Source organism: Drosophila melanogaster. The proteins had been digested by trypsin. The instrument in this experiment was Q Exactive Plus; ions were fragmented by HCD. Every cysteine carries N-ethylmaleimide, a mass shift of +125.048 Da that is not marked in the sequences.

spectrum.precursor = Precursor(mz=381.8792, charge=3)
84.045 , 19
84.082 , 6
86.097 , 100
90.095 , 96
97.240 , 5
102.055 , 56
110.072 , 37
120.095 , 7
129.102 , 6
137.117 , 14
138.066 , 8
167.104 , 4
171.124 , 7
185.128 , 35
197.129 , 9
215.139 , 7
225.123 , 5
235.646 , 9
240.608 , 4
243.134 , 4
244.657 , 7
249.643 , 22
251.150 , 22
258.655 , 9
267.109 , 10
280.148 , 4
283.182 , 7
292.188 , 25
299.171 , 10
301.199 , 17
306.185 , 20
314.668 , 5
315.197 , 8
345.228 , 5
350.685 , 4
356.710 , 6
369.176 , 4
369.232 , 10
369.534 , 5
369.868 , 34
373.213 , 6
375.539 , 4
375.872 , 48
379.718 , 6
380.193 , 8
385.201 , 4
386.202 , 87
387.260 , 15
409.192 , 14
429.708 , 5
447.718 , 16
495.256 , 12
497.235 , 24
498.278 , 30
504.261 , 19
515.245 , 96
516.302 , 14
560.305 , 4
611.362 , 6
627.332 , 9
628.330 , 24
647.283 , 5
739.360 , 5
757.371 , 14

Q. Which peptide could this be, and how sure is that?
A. K(+8)LHELESNR(+10) (firm)

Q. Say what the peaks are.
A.
84.045 → imm(E-H2O)
86.097 → imm(L/I)
102.055 → imm(E)
110.072 → imm(H)
185.128 → y1
215.139 → int EL-CO
225.123 → int EL-H2O
243.134 → int EL
251.150 → int LH
258.655 → b4^2
267.109 → int HE
299.171 → y2
314.668 → y5^2
315.197 → b5^2
369.176 → y3-NH3
375.872 → parent-H2O^3
379.718 → b6^2
380.193 → int LHE
386.202 → y3
387.260 → b3
447.718 → y7^2
495.256 → y8-H2O^2
497.235 → y4-H2O
504.261 → y8^2
515.245 → y4
516.302 → b4
628.330 → y5
739.360 → y6-H2O
757.371 → y6